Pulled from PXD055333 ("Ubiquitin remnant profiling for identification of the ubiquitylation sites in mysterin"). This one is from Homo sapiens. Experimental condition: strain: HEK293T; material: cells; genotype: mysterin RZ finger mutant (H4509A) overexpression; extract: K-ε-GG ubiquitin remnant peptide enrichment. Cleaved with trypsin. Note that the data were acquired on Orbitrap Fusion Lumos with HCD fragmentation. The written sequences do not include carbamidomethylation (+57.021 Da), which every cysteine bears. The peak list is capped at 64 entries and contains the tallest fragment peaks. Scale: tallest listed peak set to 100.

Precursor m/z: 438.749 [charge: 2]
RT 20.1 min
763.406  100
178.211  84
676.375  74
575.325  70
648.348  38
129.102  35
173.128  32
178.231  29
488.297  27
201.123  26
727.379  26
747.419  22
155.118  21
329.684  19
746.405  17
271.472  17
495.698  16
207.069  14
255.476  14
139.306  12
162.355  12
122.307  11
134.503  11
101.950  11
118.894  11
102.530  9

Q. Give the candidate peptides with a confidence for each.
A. LSTSAK(+114.04)R (prob. 99%)

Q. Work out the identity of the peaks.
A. 488.297 = y3, 575.325 = y4, 676.375 = y5, 763.406 = y6, 201.123 = b2, 329.684 = y5-H2O²⁺, 173.128 = a2